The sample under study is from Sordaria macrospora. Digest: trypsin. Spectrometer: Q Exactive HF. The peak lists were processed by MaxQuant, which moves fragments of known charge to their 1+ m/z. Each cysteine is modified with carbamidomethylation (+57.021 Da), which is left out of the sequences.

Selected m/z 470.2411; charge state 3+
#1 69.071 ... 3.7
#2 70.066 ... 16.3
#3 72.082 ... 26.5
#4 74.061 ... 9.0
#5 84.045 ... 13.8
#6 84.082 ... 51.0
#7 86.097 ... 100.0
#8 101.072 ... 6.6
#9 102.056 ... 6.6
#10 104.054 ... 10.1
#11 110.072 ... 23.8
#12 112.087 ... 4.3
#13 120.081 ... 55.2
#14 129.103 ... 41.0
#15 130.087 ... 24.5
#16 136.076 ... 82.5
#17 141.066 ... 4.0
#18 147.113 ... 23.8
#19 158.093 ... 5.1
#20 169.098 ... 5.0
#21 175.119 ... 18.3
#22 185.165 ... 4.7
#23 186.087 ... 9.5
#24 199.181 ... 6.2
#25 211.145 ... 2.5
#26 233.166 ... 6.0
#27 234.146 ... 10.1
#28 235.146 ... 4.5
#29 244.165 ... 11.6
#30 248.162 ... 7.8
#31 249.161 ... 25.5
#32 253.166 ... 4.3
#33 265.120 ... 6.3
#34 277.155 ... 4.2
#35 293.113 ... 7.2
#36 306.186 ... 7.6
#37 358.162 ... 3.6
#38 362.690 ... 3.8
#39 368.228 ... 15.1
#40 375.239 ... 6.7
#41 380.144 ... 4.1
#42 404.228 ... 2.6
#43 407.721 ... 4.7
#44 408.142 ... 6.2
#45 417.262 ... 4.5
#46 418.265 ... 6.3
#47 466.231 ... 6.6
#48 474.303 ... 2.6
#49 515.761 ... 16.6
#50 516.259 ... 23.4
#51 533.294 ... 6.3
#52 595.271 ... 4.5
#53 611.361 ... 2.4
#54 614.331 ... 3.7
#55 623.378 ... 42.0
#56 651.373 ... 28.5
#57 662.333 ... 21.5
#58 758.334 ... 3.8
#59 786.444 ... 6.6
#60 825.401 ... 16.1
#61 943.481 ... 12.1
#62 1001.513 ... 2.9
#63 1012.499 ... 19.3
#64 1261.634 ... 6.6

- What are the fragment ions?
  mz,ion
147.11,y1
74.06,y1++
248.16,y2
466.23,y4
595.27,y5
758.33,y6
1261.63,y10
417.26,b3
651.37,b5
407.72,b6++
943.48,b7
515.76,b8++
129.10,y1-H2O
130.09,y1-NH3
1012.50,b8-H2O
233.17,a2
623.38,a5
265.12,internal YE-CO
293.11,internal YE
380.14,internal YES
70.07,P immonium
84.05,E-H2O immonium
84.08,K-NH3 immonium
86.10,L/I immonium
102.06,E immonium
104.05,M immonium
110.07,H immonium
112.09,R-NH3 immonium
120.08,F immonium
136.08,Y immonium

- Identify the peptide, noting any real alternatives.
  FLRPHYESMTK (prob. 0.99)

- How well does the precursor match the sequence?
  Calculated m/z: 470.2396; error: +3.2 ppm.

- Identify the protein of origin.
  26S proteasome regulatory subunit RPN1 (SMACR_04798, A0A8S9A7L0), residues 101 to 111.

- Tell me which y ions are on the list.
  y1, y2, y4, y5, y6 and y10.

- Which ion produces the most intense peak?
  Ion: L/I immonium. m/z: 86.097. Corresponds to the immonium ion of leucine or isoleucine.